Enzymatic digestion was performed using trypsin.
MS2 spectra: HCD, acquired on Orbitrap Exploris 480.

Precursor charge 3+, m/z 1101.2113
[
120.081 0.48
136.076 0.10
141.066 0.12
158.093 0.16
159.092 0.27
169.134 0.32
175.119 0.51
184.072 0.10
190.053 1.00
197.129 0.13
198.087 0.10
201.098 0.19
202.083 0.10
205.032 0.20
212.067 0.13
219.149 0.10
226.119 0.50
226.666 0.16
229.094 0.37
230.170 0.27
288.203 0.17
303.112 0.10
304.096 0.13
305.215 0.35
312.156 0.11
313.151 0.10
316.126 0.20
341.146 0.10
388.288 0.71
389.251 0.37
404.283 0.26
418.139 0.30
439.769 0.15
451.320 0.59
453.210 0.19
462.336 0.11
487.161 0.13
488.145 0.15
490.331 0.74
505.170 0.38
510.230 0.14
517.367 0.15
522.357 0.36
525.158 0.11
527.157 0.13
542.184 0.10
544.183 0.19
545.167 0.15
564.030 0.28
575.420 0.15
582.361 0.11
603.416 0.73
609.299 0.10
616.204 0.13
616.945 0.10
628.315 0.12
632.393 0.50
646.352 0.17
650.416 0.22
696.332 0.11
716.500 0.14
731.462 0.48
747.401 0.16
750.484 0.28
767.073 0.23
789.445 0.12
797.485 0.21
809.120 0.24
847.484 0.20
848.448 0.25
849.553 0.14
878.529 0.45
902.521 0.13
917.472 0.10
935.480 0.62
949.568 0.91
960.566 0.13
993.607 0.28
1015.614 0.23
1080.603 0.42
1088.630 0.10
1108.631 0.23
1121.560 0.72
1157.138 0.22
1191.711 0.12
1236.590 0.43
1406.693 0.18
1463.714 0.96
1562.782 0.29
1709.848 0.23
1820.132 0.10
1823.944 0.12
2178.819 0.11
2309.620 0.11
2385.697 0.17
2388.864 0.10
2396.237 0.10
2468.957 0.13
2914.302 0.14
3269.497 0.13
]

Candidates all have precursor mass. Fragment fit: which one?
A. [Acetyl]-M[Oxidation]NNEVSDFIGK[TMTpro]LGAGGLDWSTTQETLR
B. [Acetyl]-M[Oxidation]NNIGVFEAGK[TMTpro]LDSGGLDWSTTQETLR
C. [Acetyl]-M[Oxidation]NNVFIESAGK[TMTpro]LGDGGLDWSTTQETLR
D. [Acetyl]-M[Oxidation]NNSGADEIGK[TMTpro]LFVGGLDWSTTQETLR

Candidate D. b and y ions matched to peaks: 14 for A, 14 for B, 15 for C and 17 for D.

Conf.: high, 99%
Peak labels:
| m/z | ion |
|---|---|
| 120.081 | immonium F |
| 158.093 | y1-NH3+ |
| 159.092 | immonium W |
| 175.119 | y1+ |
| 190.053 | b1+ |
| 288.203 | y2+ |
| 304.096 | b2+ |
| 305.215 | tag ion |
| 316.126 | internal NNS |
| 389.251 | y3+ |
| 418.139 | b3+ |
| 487.161 | b4-H2O+ |
| 488.145 | b4-NH3+ |
| 505.170 | b4+ |
| 544.183 | b5-H2O+ |
| 545.167 | b5-NH3+ |
| 603.416 | internal IGK[TMTpro] |
| 616.204 | b6-NH3+ |
| 646.352 | y5+ |
| 716.500 | internal IGK[TMTpro]L |
| 747.401 | y6+ |
| 750.484 | internal GK[TMTpro]LF |
| 848.448 | y7+ |
| 917.472 | y8-H2O+ |
| 935.480 | y8+ |
| 1121.560 | y9+ |
| 1236.590 | y10+ |
| 1406.693 | y12+ |
| 1463.714 | y13+ |
| 1562.782 | y14+ |
| 1709.848 | y15+ |